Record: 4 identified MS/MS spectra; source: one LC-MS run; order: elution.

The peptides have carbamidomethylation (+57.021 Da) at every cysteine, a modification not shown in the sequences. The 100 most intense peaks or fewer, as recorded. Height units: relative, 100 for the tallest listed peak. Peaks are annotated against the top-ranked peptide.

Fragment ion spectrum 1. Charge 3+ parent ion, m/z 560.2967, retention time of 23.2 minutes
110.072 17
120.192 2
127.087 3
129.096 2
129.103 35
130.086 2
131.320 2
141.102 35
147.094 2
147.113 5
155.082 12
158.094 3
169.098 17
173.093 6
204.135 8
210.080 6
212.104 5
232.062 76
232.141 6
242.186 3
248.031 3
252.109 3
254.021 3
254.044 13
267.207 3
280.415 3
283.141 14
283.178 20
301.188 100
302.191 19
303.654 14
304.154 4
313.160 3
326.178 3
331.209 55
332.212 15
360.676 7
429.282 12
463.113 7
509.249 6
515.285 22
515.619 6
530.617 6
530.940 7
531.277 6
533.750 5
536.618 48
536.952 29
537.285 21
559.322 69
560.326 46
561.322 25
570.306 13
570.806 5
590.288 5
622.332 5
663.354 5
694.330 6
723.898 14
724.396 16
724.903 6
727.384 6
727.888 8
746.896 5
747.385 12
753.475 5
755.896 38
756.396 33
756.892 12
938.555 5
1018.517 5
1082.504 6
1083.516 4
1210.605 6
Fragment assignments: 147.113 is y1+ +K; 204.135 is y2+ +G; 301.188 is y3+ +P; 429.282 is y4+ +K; 570.306 is y10++; 663.354 is y12++ +SV; 727.384 is y14++ +GA; 755.896 is y15++ +G; 536.618 is y16+++ +P; 169.098 is b2+ +AP; 283.141 is b4+ +GG; 129.103 is y1-H2O+; 130.086 is y1-NH3+; 283.178 is y3-H2O+; 723.898 is y15-CH4SO++; 746.896 is y15-H2O++; 747.385 is y15-NH3++; 141.102 is a2+; 212.104 is int PGG; 110.072 is imm. H; 302.191 is y3+ iso1; 536.952 is y16+++ iso1; 537.285 is y16+++ iso2; 570.806 is y10++ iso1; 724.396 is y15-CH4SO++ iso1; 724.903 is y15-CH4SO++ iso2; 727.888 is y14++ iso1; 756.396 is y15++ iso1; 756.892 is y15++ iso2
Potential peptides:
1. APGGASVHNAM(ox)QLKPGK - 99%
Bond coverage: 10 of 16

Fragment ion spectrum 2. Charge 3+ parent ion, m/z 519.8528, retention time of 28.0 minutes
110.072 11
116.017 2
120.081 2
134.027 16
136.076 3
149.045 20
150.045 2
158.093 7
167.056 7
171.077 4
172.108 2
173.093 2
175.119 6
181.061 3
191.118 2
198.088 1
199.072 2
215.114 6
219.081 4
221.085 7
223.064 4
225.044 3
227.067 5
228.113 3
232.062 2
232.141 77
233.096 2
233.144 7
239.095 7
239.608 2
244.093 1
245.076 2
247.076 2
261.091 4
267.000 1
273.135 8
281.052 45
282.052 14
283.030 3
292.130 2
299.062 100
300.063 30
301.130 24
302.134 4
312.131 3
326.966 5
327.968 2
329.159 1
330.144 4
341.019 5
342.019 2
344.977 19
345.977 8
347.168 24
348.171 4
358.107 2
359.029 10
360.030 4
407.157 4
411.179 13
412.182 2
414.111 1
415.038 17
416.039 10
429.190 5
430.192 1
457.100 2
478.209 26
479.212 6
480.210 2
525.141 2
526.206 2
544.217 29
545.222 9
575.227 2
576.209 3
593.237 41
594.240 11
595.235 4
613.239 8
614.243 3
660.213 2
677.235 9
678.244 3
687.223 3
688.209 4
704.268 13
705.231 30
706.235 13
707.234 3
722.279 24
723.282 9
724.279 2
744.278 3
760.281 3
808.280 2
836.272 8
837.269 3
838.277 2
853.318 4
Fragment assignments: 175.119 is y1+ +R; 232.141 is y2+ +G; 347.168 is y3+ +D; 478.209 is y4+ +M; 239.608 is y4++; 593.237 is y5+ +D; 722.279 is y6+ +E; 853.318 is y7+ +M; 301.130 is b2+ +HY; 705.231 is b5+ +Q(deam)DC; 836.272 is b6+ +M; 158.093 is y1-NH3+; 215.114 is y2-NH3+; 329.159 is y3-H2O+; 330.144 is y3-NH3+; 575.227 is y5-H2O+; 576.209 is y5-NH3+; 704.268 is y6-H2O+; 687.223 is b5-H2O+; 688.209 is b5-NH3+; 273.135 is a2+; 677.235 is a5+; 808.280 is a6+; 219.081 is int DM-CO; 233.096 is int ME-CO; 245.076 is int Q(deam)D; 247.076 is int DM; 261.091 is int ME; 110.072 is imm. H; 136.076 is imm. Y; 233.144 is y2+ iso1; 302.134 is b2+ iso1; 348.171 is y3+ iso1; 479.212 is y4+ iso1; 594.240 is y5+ iso1; 678.244 is a5+ iso1; 706.235 is b5+ iso1; 707.234 is b5+ iso2; 723.282 is y6+ iso1; 724.279 is y6+ iso2; 837.269 is b6+ iso1; 838.277 is b6+ iso2
Potential peptides:
1. HYQ(deam)DCMEDMDGR - 98%
Bond coverage: 8 of 11

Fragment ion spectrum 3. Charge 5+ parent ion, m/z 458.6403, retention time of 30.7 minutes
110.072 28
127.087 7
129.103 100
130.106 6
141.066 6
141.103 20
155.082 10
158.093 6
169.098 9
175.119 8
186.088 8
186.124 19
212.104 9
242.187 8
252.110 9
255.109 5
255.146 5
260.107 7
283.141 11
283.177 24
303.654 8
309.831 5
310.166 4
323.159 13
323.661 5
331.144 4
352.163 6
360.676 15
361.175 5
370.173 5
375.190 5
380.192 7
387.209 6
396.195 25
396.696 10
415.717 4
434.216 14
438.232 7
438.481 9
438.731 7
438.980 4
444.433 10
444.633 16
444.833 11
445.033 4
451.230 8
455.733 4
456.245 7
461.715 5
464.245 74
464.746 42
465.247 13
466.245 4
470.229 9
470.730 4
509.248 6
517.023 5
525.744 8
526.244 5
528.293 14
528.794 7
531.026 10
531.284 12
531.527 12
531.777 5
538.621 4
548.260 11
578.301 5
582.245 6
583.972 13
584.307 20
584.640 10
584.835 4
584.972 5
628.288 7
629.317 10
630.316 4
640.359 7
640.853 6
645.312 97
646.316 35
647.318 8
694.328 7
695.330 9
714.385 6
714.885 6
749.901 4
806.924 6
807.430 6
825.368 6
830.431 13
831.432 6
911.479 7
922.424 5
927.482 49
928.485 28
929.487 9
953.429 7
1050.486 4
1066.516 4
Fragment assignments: 175.119 is y1+ +R; 434.216 is y3+ +GW(ox); 548.260 is y4+ +N; 645.312 is y5+ +P; 323.159 is y5++; 387.209 is y6++ +K; 830.431 is y7+ +G; 415.717 is y7++; 927.482 is y8+ +P; 464.245 is y8++; 309.831 is y8+++; 528.293 is y9++ +K; 584.835 is y10++ +L; 714.385 is y12++ +MQ; 749.901 is y13++ +A; 806.924 is y14++ +N; 583.972 is y15+++ +H; 444.433 is y21^5; 169.098 is b2+ +AP; 283.141 is b4+ +GG; 396.195 is b9++; 158.093 is y1-NH3+; 628.288 is y5-NH3+; 455.733 is y8-NH3++; 141.103 is a2+; 255.146 is a4+; 127.087 is int PG-CO; 155.082 is int PG; 186.088 is int NA; 186.124 is int GK; 212.104 is int PN; 242.187 is int LK; 252.110 is int HN; 260.107 is int MQ; 283.177 is int KPG; 331.144 is int AMQ; 370.173 is int PGGAS; 110.072 is imm. H; 310.166 is y8+++ iso1; 323.661 is y5++ iso1; 396.696 is b9++ iso1; 444.633 is y21^5 iso1; 444.833 is y21^5 iso2; 445.033 is y21^5 iso3; 464.746 is y8++ iso1; 465.247 is y8++ iso2; 528.794 is y9++ iso1; 584.307 is y15+++ iso1; 584.640 is y15+++ iso2; 584.972 is y15+++ iso3; 646.316 is y5+ iso1; 647.318 is y5+ iso2; 714.885 is y12++ iso1; 807.430 is y14++ iso1; 831.432 is y7+ iso1; 928.485 is y8+ iso1; 929.487 is y8+ iso2
Potential peptides:
1. APGGASVHNAMQLKPGKPNGW(ox)R - 99%
Bond coverage: 16 of 21

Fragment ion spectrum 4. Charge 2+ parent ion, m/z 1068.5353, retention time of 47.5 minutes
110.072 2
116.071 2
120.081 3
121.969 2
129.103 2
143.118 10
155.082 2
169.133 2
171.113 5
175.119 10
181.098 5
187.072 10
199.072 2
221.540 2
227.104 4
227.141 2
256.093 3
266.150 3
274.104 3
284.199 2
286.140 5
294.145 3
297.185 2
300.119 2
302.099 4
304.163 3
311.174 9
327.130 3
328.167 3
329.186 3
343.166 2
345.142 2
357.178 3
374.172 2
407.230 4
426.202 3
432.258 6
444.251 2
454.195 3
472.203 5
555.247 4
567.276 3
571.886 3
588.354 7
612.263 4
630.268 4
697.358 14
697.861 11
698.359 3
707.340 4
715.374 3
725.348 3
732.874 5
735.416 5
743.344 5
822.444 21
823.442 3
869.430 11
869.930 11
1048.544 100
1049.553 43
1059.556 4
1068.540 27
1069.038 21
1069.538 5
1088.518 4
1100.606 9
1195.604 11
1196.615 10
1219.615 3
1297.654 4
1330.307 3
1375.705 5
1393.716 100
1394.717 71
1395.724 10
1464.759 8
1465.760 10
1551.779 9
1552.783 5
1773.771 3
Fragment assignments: 175.119 is y1+ +R; 304.163 is y2+ +E; 432.258 is y3+ +K; 588.354 is y5+ +GV; 735.416 is y6+ +F; 822.444 is y7+ +S; 1048.544 is y9+ +PE; 1195.604 is y10+ +F; 1393.716 is y12+ +PT; 697.358 is y12++; 1464.759 is y13+ +A; 732.874 is y13++; 1551.779 is y14+ +S; 869.430 is y16++ +GE; 171.113 is b2+ +GI; 284.199 is b3+ +L; 743.344 is b8+; 1088.518 is b11+ +PTF; 1375.705 is y12-H2O+; 567.276 is b6-H2O+; 725.348 is b8-H2O+; 143.118 is a2+; 1068.540 is p++; 187.072 is int GE; 227.104 is int PE; 256.093 is int GES-H2O; 274.104 is int GES; 286.140 is int LDG; 302.099 is int DGE; 345.142 is int GESA; 357.178 is int SAPT; 374.172 is int FPE; 120.081 is imm. F; 697.861 is y12++ iso1; 698.359 is y12++ iso2; 823.442 is y7+ iso1; 869.930 is y16++ iso1; 1049.553 is y9+ iso1; 1069.038 is p++ iso1; 1069.538 is p++ iso2; 1196.615 is y10+ iso1; 1394.717 is y12+ iso1; 1395.724 is y12+ iso2; 1465.760 is y13+ iso1; 1552.783 is y14+ iso1
Potential peptides:
1. GILDGESAPTFPESFGVKER - 99%
Bond coverage: 14 of 19

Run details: Organism: Homo sapiens. The proteins had been digested by trypsin. The technique used to fragment the peptides was HCD.